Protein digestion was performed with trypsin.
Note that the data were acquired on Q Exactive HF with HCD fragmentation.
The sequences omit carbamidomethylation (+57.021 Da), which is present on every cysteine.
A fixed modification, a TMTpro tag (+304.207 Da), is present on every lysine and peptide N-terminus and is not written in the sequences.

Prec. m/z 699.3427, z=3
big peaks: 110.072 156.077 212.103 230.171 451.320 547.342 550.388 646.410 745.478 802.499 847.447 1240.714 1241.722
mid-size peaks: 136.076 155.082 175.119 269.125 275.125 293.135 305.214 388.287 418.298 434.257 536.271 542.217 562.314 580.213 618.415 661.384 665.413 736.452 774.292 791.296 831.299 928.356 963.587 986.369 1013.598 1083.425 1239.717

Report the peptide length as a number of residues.
18 residues.

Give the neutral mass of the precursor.
2095.006 Da, calculated as (m/z − 1.00728) × 3.

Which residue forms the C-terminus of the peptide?
Histidine (H).

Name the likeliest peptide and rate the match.
LEVVGPGGPPDGHGDDHH (0.99)

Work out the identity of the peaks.
imm(H) 110.072
int(GP) 155.082
y_1 156.077
int(GPG) 212.103
int(GPGG) 269.125
y_2-H2O 275.125
y_2 293.135
intact tag 305.214
b_1 418.298
y_10(2+) 542.217
b_2 547.342
y_5 580.213
a_3 618.415
b_3 646.410
b_4 745.478
y_7 774.292
b_5 802.499
y_9 986.369
b_8 1013.598
y_10 1083.425

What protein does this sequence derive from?
Cytochrome c oxidase subunit 5b-2, mitochondrial (COX5B-2, Q9SSB8), residues 154 to 171 (not unique: other genes encoding it, 2).

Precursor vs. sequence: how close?
Calculation gives m/z 699.3421, hence an error of +0.9 ppm.

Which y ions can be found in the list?
y1, y2, y5, y7, y9 and y10.